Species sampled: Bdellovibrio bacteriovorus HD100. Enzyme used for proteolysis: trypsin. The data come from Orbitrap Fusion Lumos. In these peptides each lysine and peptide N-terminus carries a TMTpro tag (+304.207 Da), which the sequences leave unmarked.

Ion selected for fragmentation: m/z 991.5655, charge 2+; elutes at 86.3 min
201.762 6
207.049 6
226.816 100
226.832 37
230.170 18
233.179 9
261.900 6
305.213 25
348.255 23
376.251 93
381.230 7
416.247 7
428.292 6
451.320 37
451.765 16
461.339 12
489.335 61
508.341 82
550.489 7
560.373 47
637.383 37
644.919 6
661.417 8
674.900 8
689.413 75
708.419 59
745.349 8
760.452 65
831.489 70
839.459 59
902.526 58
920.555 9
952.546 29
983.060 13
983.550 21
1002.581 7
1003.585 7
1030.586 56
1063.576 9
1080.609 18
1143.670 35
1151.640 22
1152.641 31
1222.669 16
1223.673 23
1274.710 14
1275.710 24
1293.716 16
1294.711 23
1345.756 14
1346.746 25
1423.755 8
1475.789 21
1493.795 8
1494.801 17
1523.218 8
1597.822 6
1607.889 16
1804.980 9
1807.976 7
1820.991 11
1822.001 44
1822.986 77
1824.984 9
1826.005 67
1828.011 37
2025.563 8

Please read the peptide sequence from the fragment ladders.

The precursor's neutral mass is 1981.116 Da, given m/z 991.5655 and charge 2+.

The y ions, taken from the C-terminus, build up from water plus a proton (19.018):
y1 451.320: +432.302 = K(+304.21)
y2 508.341: +57.021 = G
y3 637.383: +129.042 = E
y4 708.419: +71.036 = A
y5 839.459: +131.040 = M
y6 952.546: +113.087 = L/I
y7 1080.609: +128.063 = Q
y8 1151.640: +71.031 = A
y9 1222.669: +71.029 = A
y10 1293.716: +71.047 = A
y12 1493.795: +200.079 = tentatively A + E, or C + P, order unknown
From the last y ion to the whole peptide (MH+): 488.33 = tentatively A + L/I, after taking off the terminal +304.21, order unknown

b ions: N-terminus first, starting mass one proton (1.007):
b1 376.251: +375.244 = A with the terminal +304.21
b2 489.335: +113.084 = L/I
b3 560.373: +71.038 = A
b4 689.413: +129.040 = E
b5 760.452: +71.039 = A
b6 831.489: +71.037 = A
b7 902.526: +71.037 = A
b8 1030.586: +128.060 = Q
b9 1143.670: +113.084 = L/I
b10 1274.710: +131.040 = M
b11 1345.756: +71.046 = A
What remains between the final b ion and the whole peptide (MH+, less water)? 618.36 = an unresolved gap

The peptide assignment is AIAEAAAQLMAEGK, for which the calculated mass is 1981.116 Da. These steps cannot tell L from I.

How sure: high, 99%
What each peak is:
ion	m/z
whole tag	305.213
a1	348.255
b1	376.251
y1	451.320
a2	461.339
b2	489.335
y2	508.341
b3	560.373
y3	637.383
a4	661.417
b4	689.413
y4	708.419
b5	760.452
b6	831.489
y5	839.459
b7	902.526
y6	952.546
p-NH3++	983.060
b8	1030.586
y7-NH3	1063.576
y7	1080.609
b9	1143.670
y8	1151.640
y8 isotope	1152.641
y9	1222.669
y9 isotope	1223.673
b10	1274.710
y10-H2O	1275.710
y10	1293.716
y10 isotope	1294.711
b11	1345.756
y12-H2O	1475.789
y12	1493.795